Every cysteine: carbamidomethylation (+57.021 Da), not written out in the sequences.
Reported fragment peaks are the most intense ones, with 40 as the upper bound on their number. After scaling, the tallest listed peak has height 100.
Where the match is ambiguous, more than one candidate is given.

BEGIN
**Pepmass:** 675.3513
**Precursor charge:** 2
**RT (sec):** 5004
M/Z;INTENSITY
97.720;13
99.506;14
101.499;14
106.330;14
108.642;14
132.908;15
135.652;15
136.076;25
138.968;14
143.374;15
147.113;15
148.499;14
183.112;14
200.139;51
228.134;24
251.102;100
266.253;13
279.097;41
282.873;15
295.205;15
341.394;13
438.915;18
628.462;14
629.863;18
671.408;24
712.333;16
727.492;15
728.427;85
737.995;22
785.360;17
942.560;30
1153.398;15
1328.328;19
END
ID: DYETLGPLQVSK - 0.90
Modifications: none
Formula: C60H96N14O21
Theoretical neutral mass: 1348.6874 Da
Mass error: +0.4 ppm
Intensity explained: 52%
From protein: Electron transfer flavoprotein subunit beta (ETFB, A0A671Y1S7)
Location: 94-105
Residues whose order the peaks leave open: D1-Y2, T4-L5, P7-S11
Matched peaks: [(136.076, "immonium Y"), (147.113, "y_1"), (200.139, "internal QV-CO"), (228.134, "internal QV"), (251.102, "a_2"), (279.097, "b_2"), (671.408, "y_6"), (728.427, "y_7"), (942.560, "y_9")]

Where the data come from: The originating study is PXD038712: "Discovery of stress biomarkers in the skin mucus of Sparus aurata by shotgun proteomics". Sampled organism(s): Sparus aurata. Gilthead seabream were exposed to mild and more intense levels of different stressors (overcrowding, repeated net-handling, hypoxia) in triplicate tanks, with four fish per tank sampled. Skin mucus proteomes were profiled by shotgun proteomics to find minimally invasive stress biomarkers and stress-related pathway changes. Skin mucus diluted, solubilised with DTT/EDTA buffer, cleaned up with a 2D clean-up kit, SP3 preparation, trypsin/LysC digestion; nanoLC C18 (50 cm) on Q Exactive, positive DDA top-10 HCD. The sample: material: skin mucus; treatment: hypoxia. Proteins were proteolysed with trypsin. Analysis was carried out on Q Exactive.